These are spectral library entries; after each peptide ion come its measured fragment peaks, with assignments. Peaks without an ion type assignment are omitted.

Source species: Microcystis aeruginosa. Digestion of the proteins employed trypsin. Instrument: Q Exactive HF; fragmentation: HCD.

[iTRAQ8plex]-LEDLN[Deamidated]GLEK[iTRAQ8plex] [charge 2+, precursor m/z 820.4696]
305.209	64	whole tag
390.298	19	a1
418.293	84	b1
451.315	100	y1
547.339	24	b2
662.362	70	b3
750.466	41	y4
775.446	19	b4
865.490	19	y5
890.470	35	b5
Reliability: 0.99

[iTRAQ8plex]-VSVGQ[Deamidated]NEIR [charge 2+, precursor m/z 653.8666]
112.087	13	R-NH3 immonium
158.092	19	y1-NH3
175.119	100	y1
288.203	71	y2
376.284	16	a1
404.277	60	b1
491.312	15	b2
531.287	15	y4
717.351	23	y6
816.421	14	y7
903.450	74	y8
Reliability: 0.95

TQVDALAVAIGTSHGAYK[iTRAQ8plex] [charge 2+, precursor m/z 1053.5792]
230.113	100	b2
286.138	19	int. VDA
300.153	16	int. DAL
305.210	23	whole tag
371.191	21	int. DALA
444.208	23	b4
451.314	50	y1
515.246	25	b5
614.384	29	y2
699.363	19	b7
742.440	41	y4
879.492	20	y5
966.526	20	y6
1045.077	19	precursor-NH3^2
1124.592	44	y8
1237.688	21	y9
1308.723	35	y10
1478.799	16	y12
Reliability: 0.99

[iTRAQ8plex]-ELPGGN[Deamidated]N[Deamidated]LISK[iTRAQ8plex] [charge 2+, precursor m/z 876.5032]
305.209	17	whole tag
406.257	7	a1
434.252	100	b1
451.315	24	y1
519.342	16	a2
538.347	17	y2
547.336	44	b2
651.433	7	y3
764.515	17	y4
873.456	8	b6
879.540	12	y5
988.487	8	b7
1205.666	13	y9
Reliability: 0.98